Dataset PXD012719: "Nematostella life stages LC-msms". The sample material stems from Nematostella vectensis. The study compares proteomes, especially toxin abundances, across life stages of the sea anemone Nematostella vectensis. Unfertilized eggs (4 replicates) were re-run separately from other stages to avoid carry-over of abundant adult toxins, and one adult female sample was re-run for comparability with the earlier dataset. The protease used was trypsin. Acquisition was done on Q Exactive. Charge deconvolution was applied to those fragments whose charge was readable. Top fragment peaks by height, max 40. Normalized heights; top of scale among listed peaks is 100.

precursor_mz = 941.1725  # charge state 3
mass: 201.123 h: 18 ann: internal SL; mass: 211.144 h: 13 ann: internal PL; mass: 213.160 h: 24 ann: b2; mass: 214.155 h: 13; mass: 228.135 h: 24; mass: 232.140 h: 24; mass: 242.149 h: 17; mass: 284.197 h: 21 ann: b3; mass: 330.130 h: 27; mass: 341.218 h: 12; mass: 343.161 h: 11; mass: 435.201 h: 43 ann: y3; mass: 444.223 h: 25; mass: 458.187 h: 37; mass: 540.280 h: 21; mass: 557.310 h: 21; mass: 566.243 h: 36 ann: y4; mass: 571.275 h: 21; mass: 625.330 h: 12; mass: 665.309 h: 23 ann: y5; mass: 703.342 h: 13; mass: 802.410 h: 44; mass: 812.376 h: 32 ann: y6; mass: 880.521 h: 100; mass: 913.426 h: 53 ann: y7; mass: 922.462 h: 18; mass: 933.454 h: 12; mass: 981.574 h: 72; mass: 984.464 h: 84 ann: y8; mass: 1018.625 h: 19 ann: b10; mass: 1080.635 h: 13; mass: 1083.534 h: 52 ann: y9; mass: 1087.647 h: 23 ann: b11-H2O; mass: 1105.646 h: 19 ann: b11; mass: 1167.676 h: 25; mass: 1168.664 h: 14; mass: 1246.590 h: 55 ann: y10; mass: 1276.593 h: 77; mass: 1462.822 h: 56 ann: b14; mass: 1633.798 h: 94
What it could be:
  VLALKPDPLASLEDIYVATFVMC[Carbamidomethyl]QK (confidence 90%)
Elemental formula: C129H209N29O37S2
Monoisotopic mass: 2820.4806 Da
Precursor error: +5.4 ppm
Cleavages seen: 13 of 24
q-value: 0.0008
From protein: Gasdermin pore forming domain-containing protein (NEMVEDRAFT_v1g248453, A7T146)
Measured neutral mass: 2820.496 Da
Residues the ladder does not order: V1-L2, L4-A10, L12-D14, C23-K25